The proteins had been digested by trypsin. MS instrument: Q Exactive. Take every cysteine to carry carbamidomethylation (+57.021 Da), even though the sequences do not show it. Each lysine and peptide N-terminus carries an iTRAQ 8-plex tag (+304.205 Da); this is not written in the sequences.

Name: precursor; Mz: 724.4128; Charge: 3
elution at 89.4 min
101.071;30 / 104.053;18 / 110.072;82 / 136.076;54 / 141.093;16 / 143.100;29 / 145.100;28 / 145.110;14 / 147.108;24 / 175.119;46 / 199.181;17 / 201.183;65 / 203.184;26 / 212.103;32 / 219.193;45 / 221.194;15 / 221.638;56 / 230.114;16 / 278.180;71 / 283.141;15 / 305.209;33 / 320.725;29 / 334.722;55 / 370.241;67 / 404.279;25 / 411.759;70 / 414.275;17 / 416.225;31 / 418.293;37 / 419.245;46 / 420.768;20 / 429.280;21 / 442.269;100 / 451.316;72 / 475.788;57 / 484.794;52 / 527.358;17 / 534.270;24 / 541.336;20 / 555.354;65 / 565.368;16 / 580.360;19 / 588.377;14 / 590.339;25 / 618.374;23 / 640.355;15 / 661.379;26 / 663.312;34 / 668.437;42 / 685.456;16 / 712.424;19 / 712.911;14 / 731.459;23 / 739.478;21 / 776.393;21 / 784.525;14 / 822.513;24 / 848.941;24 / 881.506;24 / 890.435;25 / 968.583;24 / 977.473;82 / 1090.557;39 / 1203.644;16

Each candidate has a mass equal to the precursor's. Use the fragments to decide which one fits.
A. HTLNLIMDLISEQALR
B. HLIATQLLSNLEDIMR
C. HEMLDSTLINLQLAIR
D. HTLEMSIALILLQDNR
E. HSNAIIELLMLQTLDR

B, namely HLIATQLLSNLEDIMR.

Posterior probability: 99%
Fragment matches: b1 = 442.269, y8 = 977.473, immonium H = 110.072, b2^2 = 278.180, b5-H2O^2 = 411.759, b4^2 = 370.241, b2 = 555.354, b6-H2O^2 = 475.788, b1^2 = 221.638, b3^2 = 334.722, b6^2 = 484.794, y3 = 419.245, y1 = 175.119, b3 = 668.437, y9 = 1090.557, y5 = 663.312, internal TQ-H2O = 212.103, immonium Q = 101.071, y7 = 890.435, b5-H2O = 822.513, y4 = 534.270, b6 = 968.583, b4 = 739.478, y6 = 776.393, b5^2 = 420.768, b7^2 = 541.336, immonium M = 104.053, a2 = 527.358, a1 = 414.275, internal TQ = 230.114, y10 = 1203.644